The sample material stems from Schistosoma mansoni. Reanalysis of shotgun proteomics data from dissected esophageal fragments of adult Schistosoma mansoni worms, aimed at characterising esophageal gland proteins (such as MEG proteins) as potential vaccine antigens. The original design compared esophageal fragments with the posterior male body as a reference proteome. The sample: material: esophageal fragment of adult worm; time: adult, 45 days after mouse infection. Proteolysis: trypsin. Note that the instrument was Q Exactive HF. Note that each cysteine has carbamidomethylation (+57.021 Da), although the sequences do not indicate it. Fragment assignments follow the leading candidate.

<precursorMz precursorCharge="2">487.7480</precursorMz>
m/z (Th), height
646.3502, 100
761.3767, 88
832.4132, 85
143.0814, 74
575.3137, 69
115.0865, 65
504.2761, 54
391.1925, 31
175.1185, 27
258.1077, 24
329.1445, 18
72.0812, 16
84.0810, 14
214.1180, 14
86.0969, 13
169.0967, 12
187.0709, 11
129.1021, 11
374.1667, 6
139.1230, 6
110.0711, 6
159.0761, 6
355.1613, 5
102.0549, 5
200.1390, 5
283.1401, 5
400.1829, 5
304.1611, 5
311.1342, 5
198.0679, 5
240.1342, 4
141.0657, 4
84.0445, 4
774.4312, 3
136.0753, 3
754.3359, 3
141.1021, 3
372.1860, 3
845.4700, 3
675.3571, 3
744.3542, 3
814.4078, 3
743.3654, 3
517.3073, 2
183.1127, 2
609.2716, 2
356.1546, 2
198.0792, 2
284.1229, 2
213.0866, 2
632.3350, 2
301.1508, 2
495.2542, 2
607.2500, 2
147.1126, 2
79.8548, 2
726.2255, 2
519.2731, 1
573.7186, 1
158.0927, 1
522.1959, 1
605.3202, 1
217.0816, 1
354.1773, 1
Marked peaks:
  84.04 immonium E-H2O
  86.10 immonium L/I
  102.05 immonium E
  115.09 a2
  143.08 b2
  158.09 y1-NH3
  159.08 int(AD-CO)
  175.12 y1
  187.07 int(AD)
  214.12 b3
  217.08 int(SE)
  258.11 int(AAD)
  301.15 a4
  304.16 y2
  311.13 b4-H2O
  329.14 b4
  372.19 y7-H2O^2
  374.17 y3-NH3
  391.19 y3
  400.18 b5
  504.28 y4
  575.31 y5
  646.35 y6
  743.37 y7-H2O
  744.35 y7-NH3
  761.38 y7
  814.41 y8-H2O
  832.41 y8
Ranked matches:
1) AAADAAISER [99%]
Modifications: none; Formula: C39H67N13O16; Backbone bonds with an ion: 8 of 9; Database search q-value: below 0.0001; Organism: Schistosoma mansoni